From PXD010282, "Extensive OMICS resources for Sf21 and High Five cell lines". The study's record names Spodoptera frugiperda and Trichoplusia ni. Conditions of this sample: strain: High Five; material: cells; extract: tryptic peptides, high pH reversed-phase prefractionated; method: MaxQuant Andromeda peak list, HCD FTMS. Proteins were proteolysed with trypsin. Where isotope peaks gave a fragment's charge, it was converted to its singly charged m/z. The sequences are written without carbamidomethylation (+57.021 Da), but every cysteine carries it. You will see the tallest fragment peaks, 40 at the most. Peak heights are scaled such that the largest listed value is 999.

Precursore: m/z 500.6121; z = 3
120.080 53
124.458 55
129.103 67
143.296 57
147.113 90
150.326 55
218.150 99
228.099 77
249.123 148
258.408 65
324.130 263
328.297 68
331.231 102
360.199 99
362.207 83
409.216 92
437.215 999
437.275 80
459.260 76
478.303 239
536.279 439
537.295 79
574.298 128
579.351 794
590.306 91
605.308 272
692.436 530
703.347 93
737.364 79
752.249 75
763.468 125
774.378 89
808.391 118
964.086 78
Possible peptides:
* HDALVSNALTFLAK - secure
Modified residues: none | Calculated monoisotopic mass: 1498.8144 Da | Error: +0.1 ppm | Share of listed intensity explained: 78% | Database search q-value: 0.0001 | Species: Trichoplusia ni | Measured neutral mass: 1498.814 Da
Annotated peaks:
120.080	F immonium
129.103	y1-H2O
147.113	y1
218.150	y2
249.123	TF internal
324.130	b3
331.231	y3
362.207	LTF internal
409.216	a4
437.215	b4
478.303	y4
536.279	b5
579.351	y5
605.308	b6-H2O
692.436	y6
737.364	b7
763.468	y7
808.391	b8